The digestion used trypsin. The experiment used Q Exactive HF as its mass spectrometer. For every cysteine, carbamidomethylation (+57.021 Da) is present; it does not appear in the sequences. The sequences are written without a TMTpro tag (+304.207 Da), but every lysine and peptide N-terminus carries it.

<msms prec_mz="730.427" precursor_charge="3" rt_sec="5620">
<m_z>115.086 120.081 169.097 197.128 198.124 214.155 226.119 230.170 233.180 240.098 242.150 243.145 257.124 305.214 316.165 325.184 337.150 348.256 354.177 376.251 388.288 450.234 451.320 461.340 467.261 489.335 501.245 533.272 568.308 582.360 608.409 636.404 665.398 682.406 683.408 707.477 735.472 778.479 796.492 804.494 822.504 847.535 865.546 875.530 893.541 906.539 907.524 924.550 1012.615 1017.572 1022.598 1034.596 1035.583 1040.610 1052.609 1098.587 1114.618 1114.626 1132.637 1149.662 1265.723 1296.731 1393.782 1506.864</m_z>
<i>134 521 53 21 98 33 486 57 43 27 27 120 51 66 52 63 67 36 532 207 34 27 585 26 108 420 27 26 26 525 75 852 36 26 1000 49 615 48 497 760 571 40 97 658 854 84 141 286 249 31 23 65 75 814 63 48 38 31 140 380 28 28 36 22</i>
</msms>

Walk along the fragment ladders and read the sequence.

The precursor at m/z 730.427, charge 3+, has a neutral mass of 2188.259 Da.

y ladder from the C-terminus, baseline water + proton = 19.018:
y1 451.320: +432.302 = K(+304.21)
y2 582.360: +131.040 = M
y3 683.408: +101.048 = T
y4 796.492: +113.084 = L/I
y5 924.550: +128.058 = Q
y6 1052.609: +128.059 = Q
y7 1149.662: +97.053 = P
y8 1296.731: +147.069 = F
From the last y ion to the intact peptide (MH+): 892.54 = a gap that this step does not resolve

Here is the b series, read from the N-terminus and starting from a proton (1.007):
b1 376.251: +375.244 = A with the terminal +304.21
b2 489.335: +113.084 = L/I
b3 636.404: +147.069 = F
b4 735.472: +99.068 = V
b5 822.504: +87.032 = S
b6 893.541: +71.037 = A
b7 1040.610: +147.069 = F
b9 1265.723: +225.113 = maybe P + Q; order not shown
b10 1393.782: +128.059 = Q
b11 1506.864: +113.082 = L/I
From the last b ion to the whole peptide (MH+ - H2O): 664.39 = a gap that this step does not resolve

For the matched peptide, ALFVSAFPQQLTMK, the calculated mass is 2188.258 Da. Telling L from I takes more than these masses.

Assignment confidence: 0.99
Peak identities:
ion	m/z
y1 +K	451.320
y2 +M	582.360
y3 +T	683.408
y4 +L	796.492
y5 +Q	924.550
y6 +Q	1052.609
y7 +P	1149.662
y8 +F	1296.731
b1 +A	376.251
b2 +L	489.335
b3 +F	636.404
b4 +V	735.472
b5 +S	822.504
b6 +A	893.541
b7 +F	1040.610
b9 +PQ	1265.723
b10 +Q	1393.782
b11 +L	1506.864
y3-H2O	665.398
y4-H2O	778.479
y5-H2O	906.539
y6-H2O	1034.596
y6-NH3	1035.583
y7-NH3	1132.637
b5-H2O	804.494
b6-H2O	875.530
b7-H2O	1022.598
a1	348.256
a2	461.340
a3	608.409
a4	707.477
a6	865.546
a7	1012.615
internal PQ-CO	198.124
internal QL-CO	214.155
internal PQ	226.119
internal QL	242.150
internal QQ	257.124
internal AFP	316.165
internal PQQ	354.177
internal PQQL	467.261
internal FPQQ	501.245
internal PQQLT	568.308
F immonium	120.081
intact tag	305.214